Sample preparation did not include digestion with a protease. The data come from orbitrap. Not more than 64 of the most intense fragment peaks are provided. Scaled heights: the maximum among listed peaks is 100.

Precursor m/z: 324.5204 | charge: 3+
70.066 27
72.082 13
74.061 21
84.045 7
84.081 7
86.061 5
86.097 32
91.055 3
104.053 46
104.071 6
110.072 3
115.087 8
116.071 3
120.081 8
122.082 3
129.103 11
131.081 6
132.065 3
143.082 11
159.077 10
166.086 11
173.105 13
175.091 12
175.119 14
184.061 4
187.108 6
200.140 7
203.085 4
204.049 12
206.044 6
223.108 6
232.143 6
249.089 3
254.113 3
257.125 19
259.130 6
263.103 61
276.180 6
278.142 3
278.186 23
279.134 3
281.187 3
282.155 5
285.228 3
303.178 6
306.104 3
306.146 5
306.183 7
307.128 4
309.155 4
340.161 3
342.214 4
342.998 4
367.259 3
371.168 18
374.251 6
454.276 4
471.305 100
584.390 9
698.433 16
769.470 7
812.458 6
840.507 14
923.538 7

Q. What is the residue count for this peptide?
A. The peptide has 9 residues.

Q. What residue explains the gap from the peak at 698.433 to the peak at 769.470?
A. For a gap of 71.037, the match is alanine (A), with residue mass 71.037.

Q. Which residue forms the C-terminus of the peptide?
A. The residue is arginine (R).

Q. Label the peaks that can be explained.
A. y1 175.119, y3 374.251, y4 471.305, y5 584.390, y6 698.433, y7 769.470, y8 840.507, b2 203.085, y4-NH3 454.276, a2 175.091, AA-CO internal 115.087, AA internal 143.082, AK internal 200.140, AAN internal 257.125, imm. P 70.066, imm. K-NH3 84.081, imm. L/I 86.097, imm. M 104.053

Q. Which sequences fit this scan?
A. MAANIPAKR (near certain, 99%)

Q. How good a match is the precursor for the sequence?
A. We calculate m/z 324.5200, so the error is +1.2 ppm.